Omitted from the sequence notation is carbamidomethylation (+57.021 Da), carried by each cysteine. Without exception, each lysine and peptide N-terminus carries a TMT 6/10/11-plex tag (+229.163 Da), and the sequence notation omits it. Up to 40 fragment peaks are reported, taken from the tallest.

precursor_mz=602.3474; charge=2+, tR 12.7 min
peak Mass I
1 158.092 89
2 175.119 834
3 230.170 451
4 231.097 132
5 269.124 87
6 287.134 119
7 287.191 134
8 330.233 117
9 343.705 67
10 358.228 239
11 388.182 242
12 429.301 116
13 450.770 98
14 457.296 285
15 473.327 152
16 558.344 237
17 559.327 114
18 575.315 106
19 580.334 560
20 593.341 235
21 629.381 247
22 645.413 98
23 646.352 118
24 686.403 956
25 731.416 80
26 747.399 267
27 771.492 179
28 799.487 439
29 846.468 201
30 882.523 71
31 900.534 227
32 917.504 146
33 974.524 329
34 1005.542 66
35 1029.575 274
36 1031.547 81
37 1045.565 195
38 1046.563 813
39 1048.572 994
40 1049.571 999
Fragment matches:
m/z 158.092: y1-NH3
m/z 175.119: y1
m/z 230.170: cleaved tag
m/z 231.097: internal-TE
m/z 287.134: y2-NH3
m/z 287.191: b1
m/z 330.233: a2
m/z 358.228: b2
m/z 388.182: y3-NH3
m/z 429.301: a3
m/z 457.296: b3
m/z 558.344: b4
m/z 575.315: y5
m/z 593.341: prec-H2O 2+
m/z 629.381: b5
m/z 646.352: y6
m/z 686.403: b6
m/z 747.399: y7
m/z 771.492: a7
m/z 799.487: b7
m/z 846.468: y8
m/z 882.523: b8-H2O
m/z 900.534: b8
m/z 917.504: y9
m/z 1029.575: b9
Plausible peptides:
1) GAVTAGITER - 99%
Elemental formula: C48[13C]4H91N14[15N]O17
Error: -1.6 ppm
Intensity explained: 58%
Bond coverage: 9 of 9
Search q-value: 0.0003
Species: Chaetomium thermophilum
Order not fixed by the main ion series: none

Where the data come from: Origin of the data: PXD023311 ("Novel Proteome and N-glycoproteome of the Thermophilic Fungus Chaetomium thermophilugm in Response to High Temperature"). The sample derives from Thermochaetoides thermophila. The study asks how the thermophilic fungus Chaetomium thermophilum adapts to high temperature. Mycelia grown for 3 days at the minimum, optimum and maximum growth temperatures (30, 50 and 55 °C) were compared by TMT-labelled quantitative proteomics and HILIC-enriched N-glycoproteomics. Sample details: strain: CGMCC 3.17990; material: mycelium; medium: CCM medium; time: 3 days growth; temperature: 30, 50 and 55 °C mixed in one TMT set; fraction: 1. The proteins underwent trypsin digestion. Fragment spectra were generated by HCD and measured on Q Exactive Plus.